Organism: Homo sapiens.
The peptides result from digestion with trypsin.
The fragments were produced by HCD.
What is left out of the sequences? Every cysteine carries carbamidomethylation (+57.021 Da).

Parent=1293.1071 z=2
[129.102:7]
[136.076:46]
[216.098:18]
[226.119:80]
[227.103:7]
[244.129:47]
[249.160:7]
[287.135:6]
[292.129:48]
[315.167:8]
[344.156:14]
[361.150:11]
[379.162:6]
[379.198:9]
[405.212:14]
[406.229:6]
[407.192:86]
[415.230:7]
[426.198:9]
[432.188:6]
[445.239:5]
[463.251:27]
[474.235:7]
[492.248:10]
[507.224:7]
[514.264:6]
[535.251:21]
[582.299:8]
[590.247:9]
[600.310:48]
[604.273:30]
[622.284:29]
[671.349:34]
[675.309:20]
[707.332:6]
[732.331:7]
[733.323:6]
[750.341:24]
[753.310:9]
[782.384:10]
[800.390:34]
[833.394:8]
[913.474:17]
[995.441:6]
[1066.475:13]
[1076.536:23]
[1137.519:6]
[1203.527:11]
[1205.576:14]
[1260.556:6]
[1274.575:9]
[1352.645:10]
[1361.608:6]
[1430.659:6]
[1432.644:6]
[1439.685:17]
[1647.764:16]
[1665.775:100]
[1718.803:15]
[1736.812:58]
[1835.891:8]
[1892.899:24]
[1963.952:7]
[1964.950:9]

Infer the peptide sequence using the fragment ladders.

The precursor ion (m/z 1293.1071, charge 2+) has a neutral mass of 2584.200 Da.

The y ladder begins at 19.018 (water plus a proton) and is read from the C-terminus:
y? 406.229: +387.211 = a gap, not read here
y? 463.251: +57.022 = G
y? 600.310: +137.059 = H
y? 671.349: +71.039 = A
y? 800.390: +129.041 = E
y? 913.474: +113.084 = L/I
y? 1076.536: +163.062 = Y
y? 1205.576: +129.040 = E
y? 1352.645: +147.069 = F
y? 1439.685: +87.040 = S
y? 1665.775: +226.090 = a gap, perhaps E + P
y? 1736.812: +71.037 = A
y? 1835.891: +99.079 = V
y? 1892.899: +57.008 = G
y? 1963.952: +71.053 = A
Whole peptide (MH+) minus the last y ion: 621.25 = a gap, not read here

Take a proton (1.007) as the start and read the b series from the N-terminus:
b2 244.129: +243.122 = a gap, perhaps D + K, or R + S
b3 407.192: +163.063 = Y
b4 535.251: +128.059 = Q
b5 622.284: +87.033 = S
b? 750.341: +128.057 = a gap, perhaps Q, or A + G

The steps fix [243.122]YQSAGVA[226.090]SFEYLEAHG[387.211], where a mass stands for residues that they leave open. Read L as L or I.

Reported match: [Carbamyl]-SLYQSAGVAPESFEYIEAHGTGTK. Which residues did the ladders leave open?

243.122 Da is [Carbamyl]-SL, whose residues add up to 243.122.
226.090 Da is PE, whose residues add up to 226.095.
387.211 Da is TGTK, whose residues add up to 387.212.
Peptide mass: 2584.208 Da (calculated).

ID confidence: 0.99
What each peak is: 406.229 [y4]; 463.251 [y5]; 600.310 [y6]; 671.349 [y7]; 800.390 [y8]; 913.474 [y9]; 1076.536 [y10]; 1205.576 [y11]; 1352.645 [y12]; 1439.685 [y13]; 1665.775 [y15]; 833.394 [y15^2+]; 1736.812 [y16]; 1835.891 [y17]; 1892.899 [y18]; 1963.952 [y19]; 244.129 [b2]; 407.192 [b3]; 535.251 [b4]; 622.284 [b5]; 750.341 [b7]; 129.102 [y1-H2O]; 445.239 [y5-H2O]; 582.299 [y6-H2O]; 782.384 [y8-H2O]; 1647.764 [y15-H2O]; 1718.803 [y16-H2O]; 226.119 [b2-H2O]; 604.273 [b5-H2O]; 675.309 [b6-H2O]; 732.331 [b7-H2O]; 379.198 [a3]; 216.098 [int. QS]; 227.103 [int. PE]; 287.135 [int. QSA]; 292.129 [int. YQ]; 315.167 [int. SAGV]; 344.156 [int. QSAG]; 361.150 [int. YQS-H2O]; 379.162 [int. YQS]; 405.212 [int. LYQ]; 492.248 [int. LYQS]; 590.247 [int. PESFE]; 753.310 [int. PESFEY]; 136.076 [immonium Y]; 1964.950 [y19 isotope]